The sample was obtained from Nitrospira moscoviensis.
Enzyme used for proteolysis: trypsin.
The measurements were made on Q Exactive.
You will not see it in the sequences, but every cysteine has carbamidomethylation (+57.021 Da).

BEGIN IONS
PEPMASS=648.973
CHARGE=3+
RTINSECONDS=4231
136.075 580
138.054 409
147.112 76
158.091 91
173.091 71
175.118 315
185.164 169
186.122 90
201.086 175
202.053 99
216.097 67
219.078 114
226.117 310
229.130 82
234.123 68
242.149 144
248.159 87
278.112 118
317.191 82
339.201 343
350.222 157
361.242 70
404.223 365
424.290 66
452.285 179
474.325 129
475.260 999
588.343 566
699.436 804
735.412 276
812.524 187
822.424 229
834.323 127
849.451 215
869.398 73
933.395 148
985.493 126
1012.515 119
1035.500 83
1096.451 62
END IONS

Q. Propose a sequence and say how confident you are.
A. AM[+15.9949]DENKEVYNFLASAAR
Posterior probability: 0.99

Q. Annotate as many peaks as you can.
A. 136.075 -> immonium Y; 158.091 -> y1-NH3; 175.118 -> y1; 219.078 -> b2; 229.130 -> y2-NH3; 278.112 -> YN internal; 317.191 -> y3; 404.223 -> y4; 475.260 -> y5; 588.343 -> y6; 735.412 -> y7; 834.323 -> b7; 849.451 -> y8; 869.398 -> b8-CH4SO; 933.395 -> b8; 1012.515 -> y9; 1096.451 -> b9
Looks chimeric with: IQKFDTSTNVLPQLLTK/3 at m/z 649.37, with 147.112 -> y1; 242.149 -> b2; 248.159 -> y2; 361.242 -> y3; 474.325 -> y4; 699.436 -> y6; 812.524 -> y7; 1035.500 -> b9